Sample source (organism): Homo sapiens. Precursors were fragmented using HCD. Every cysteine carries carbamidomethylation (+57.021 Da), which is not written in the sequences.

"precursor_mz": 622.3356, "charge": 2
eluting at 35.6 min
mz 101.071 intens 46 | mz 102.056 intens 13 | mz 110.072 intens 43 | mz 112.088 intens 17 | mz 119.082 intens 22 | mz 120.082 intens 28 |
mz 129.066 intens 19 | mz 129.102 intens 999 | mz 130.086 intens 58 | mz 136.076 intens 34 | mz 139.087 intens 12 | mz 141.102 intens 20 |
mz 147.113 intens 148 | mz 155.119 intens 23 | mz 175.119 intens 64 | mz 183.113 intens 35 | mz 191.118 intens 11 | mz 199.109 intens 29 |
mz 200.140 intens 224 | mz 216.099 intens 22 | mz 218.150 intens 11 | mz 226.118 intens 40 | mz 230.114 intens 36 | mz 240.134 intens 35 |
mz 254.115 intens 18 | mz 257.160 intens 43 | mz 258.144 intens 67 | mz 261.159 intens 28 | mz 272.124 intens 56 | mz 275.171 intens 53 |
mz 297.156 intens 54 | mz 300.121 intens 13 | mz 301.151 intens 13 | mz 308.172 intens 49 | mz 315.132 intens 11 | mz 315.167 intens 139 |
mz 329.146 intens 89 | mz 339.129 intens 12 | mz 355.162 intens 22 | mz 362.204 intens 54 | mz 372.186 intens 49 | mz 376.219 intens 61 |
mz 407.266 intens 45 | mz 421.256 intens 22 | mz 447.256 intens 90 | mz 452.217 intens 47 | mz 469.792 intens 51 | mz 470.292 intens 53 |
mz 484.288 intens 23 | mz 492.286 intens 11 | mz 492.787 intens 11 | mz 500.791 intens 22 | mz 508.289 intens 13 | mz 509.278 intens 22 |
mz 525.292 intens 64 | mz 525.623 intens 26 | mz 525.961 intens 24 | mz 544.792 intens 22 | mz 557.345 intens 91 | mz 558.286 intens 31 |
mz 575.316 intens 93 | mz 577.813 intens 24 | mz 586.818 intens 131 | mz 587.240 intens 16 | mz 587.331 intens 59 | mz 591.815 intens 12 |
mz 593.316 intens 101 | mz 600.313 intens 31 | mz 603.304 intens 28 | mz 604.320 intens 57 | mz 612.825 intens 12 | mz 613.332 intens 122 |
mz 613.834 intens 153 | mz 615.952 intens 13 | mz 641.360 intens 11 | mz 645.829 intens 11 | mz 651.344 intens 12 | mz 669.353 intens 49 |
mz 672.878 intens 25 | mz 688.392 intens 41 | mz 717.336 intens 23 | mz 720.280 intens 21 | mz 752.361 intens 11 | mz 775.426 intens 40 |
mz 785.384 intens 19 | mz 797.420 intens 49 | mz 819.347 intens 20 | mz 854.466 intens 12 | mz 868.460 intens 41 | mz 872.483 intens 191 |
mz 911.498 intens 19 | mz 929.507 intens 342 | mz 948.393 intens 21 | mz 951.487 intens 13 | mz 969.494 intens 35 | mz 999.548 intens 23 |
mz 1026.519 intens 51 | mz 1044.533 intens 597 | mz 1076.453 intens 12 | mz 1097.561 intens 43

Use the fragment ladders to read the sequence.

The neutral mass of the precursor (m/z 622.3356, 2+) is 1242.657 Da.

y ions, from the C-terminus, starting at water plus a proton (19.018):
y1 147.113: +128.095 = K
y2 275.171: +128.058 = Q
y3 376.219: +101.048 = T
y4 447.256: +71.037 = A
y5 575.316: +128.060 = Q
y6 688.392: +113.076 = L/I
y7 775.426: +87.034 = S
y8 872.483: +97.057 = P
y9 929.507: +57.024 = G
y10 1044.533: +115.026 = D
What is left from the last y ion to MH+: 199.13 = a gap that fits A + K (order open)

The b series is read from the N-terminus and starts from a proton (1.007):
b2 200.140: +199.133 = a gap that fits A + K (order open)
b3 315.167: +115.027 = D
b4 372.186: +57.019 = G
b? 669.353: +297.167 = an unassigned stretch
b? 797.420: +128.067 = Q
b? 868.460: +71.040 = A
b? 969.494: +101.034 = T
b? 1097.561: +128.067 = Q
From: last b ion; to: whole peptide (MH+ - H2O); difference: 128.09 = K

What the steps support is [gap 199.133]DGPSLQATQK; they leave the rest open. Read L as L or I.

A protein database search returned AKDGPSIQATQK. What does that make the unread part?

Gap 199.133 -> AK (199.132)
The whole peptide comes to 1242.657 Da, against 1242.657 measured.

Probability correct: 0.99
Interpreted peaks: 101.071 Imm-Q, 129.102 y1-H2O, 130.086 y1-NH3, 147.113 y1, 183.113 b2-NH3, 200.140 b2, 230.114 internal-TQ, 257.160 y2-H2O, 258.144 y2-NH3, 275.171 y2, 297.156 b3-H2O, 301.151 internal-KDG, 315.167 b3, 355.162 b4-NH3, 372.186 b4, 376.219 y3, 447.256 y4, 452.217 b5-NH3, 558.286 y5-NH3, 575.316 y5, 577.813 y11-H2O 2+, 586.818 y11 2+, 613.332 precursor-H2O 2+, 613.834 precursor-H2O 2+ 13C, 641.360 a7, 651.344 b7-H2O, 669.353 b7, 688.392 y6, 775.426 y7, 797.420 b8, 854.466 y8-H2O, 868.460 b9, 872.483 y8, 911.498 y9-H2O, 929.507 y9, 951.487 b10-H2O, 969.494 b10, 1026.519 y10-H2O, 1044.533 y10, 1097.561 b11